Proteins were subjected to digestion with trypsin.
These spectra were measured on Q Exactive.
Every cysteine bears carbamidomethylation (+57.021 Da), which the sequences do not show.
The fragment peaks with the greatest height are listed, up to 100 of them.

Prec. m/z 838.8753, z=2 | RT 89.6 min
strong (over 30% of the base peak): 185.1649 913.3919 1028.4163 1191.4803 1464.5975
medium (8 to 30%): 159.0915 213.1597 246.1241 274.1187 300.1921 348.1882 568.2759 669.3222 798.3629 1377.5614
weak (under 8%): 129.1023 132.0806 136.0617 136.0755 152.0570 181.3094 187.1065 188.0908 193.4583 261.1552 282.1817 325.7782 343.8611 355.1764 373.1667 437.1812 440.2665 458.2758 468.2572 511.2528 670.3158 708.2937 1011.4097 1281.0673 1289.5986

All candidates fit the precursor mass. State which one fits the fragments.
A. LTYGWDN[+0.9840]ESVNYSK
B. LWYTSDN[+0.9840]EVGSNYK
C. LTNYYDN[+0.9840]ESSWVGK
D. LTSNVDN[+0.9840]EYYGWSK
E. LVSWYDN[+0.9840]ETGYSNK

E, that is, LVSWYDN[+0.9840]ETGYSNK.

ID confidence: confident, 99%
Ion assignments:
1191.4803	y10
1028.4163	y9
1464.5975	y12
913.3919	y8
185.1649	a2
1377.5614	y11
274.1187	internal-SW
213.1597	b2
669.3222	y6
246.1241	internal-SW-CO
798.3629	y7
348.1882	y3
568.2759	y5
159.0915	imm(W)
300.1921	b3
129.1023	y1-H2O
136.0755	imm(Y)
511.2528	y4
437.1812	internal-SWY
261.1552	y2
282.1817	b3-H2O
468.2572	b4-H2O
187.1065	internal-VS